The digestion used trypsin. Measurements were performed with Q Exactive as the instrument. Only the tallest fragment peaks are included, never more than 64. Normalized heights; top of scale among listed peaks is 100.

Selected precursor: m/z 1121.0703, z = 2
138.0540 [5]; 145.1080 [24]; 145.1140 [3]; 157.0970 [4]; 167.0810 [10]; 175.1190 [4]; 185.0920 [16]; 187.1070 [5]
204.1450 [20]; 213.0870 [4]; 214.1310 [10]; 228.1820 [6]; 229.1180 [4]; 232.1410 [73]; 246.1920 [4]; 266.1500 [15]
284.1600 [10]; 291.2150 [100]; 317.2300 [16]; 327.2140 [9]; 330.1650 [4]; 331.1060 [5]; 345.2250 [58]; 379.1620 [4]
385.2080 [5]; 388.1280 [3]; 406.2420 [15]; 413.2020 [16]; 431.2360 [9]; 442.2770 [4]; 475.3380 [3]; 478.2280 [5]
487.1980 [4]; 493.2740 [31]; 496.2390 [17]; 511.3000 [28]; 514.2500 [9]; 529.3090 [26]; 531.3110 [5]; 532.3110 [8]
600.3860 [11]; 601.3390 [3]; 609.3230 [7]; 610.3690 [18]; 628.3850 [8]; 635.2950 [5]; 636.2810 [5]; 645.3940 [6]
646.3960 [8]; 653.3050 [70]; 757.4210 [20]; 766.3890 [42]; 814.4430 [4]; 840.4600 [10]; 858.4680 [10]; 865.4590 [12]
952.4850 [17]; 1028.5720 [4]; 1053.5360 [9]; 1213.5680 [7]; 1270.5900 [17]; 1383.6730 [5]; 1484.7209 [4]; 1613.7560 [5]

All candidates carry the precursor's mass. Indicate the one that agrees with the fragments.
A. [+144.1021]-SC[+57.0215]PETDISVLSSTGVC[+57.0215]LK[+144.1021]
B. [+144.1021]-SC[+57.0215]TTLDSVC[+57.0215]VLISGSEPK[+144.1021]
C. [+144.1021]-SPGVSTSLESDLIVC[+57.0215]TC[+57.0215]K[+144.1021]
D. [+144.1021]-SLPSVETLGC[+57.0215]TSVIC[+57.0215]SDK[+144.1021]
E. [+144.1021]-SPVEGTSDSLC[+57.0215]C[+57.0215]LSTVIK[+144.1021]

D.

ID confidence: almost certain
Annotation: y1 at 291.22, y2 at 406.24, y3 at 493.27, y4 at 653.31, y5 at 766.39, y6 at 865.46, y7 at 952.49, y8 at 1053.54, y9 at 1213.57, y10 at 1270.59, y11 at 1383.67, y12 at 1484.72, y13 at 1613.76, b1 at 232.14, b2 at 345.23, b3 at 442.28, b4 at 529.31, b5 at 628.39, b6 at 757.42, b7 at 858.47, b9 at 1028.57, y4-18 at 635.30, y4-17 at 636.28, b2-18 at 327.21, b4-18 at 511.30, b5-18 at 610.37, b7-18 at 840.46, a1 at 204.15, a2 at 317.23, a5 at 600.39, internal PS-28 at 157.10, internal PS-18 at 167.08, internal PS at 185.09, internal SV at 187.11, internal VE at 229.12, internal PSV-18 at 266.15, internal PSV at 284.16, internal VET at 330.17, internal PSVE at 413.20, internal PSVET at 514.25, intact tag at 145.11